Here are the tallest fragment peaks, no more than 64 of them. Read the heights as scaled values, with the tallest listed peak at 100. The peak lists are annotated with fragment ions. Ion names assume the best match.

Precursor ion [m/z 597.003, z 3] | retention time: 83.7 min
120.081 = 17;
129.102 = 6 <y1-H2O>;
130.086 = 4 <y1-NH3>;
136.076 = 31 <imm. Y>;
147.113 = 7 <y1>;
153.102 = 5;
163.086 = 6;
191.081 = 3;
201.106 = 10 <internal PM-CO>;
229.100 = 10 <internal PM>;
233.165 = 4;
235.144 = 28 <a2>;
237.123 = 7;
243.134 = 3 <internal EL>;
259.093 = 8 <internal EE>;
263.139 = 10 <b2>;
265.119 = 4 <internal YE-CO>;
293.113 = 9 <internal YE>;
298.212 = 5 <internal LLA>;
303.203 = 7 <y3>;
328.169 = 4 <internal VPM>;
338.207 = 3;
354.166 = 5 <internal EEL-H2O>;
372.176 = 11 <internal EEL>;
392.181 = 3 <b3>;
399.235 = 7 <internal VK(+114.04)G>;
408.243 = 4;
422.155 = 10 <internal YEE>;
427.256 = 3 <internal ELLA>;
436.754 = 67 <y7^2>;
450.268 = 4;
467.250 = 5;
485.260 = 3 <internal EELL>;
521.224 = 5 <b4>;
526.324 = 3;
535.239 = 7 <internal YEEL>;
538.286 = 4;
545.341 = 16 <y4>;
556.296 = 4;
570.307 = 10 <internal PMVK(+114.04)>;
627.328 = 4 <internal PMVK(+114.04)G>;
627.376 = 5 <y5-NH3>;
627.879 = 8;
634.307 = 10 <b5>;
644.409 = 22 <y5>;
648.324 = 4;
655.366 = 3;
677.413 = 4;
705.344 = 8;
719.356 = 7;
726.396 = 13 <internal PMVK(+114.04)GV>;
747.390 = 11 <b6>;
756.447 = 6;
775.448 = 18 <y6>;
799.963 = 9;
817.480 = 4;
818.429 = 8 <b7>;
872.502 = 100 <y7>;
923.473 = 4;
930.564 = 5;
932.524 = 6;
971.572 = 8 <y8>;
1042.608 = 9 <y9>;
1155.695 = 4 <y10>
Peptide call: VYEELLAVPMVK(+114.04)GVK (99%)
Mods: a diglycine remnant of ubiquitin on K12; Matched intensity: 78%; Cleavages seen: 12 of 14; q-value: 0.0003; Source protein: proline--tRNA ligase (A0A0F7SWX8); Observed mass: 1787.987 Da

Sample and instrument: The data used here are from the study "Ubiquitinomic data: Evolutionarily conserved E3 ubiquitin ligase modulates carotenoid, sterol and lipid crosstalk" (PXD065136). Sample origin: Phaffia rhodozyma. Conditions of this sample: strain: CBS 6938; material: cells; time: 12 h culture; extract: K-ε-GG ubiquitin remnant peptide enrichment. Protease for the digest: trypsin. Peptides were fragmented with HCD and the spectra were recorded on Q Exactive HF-X.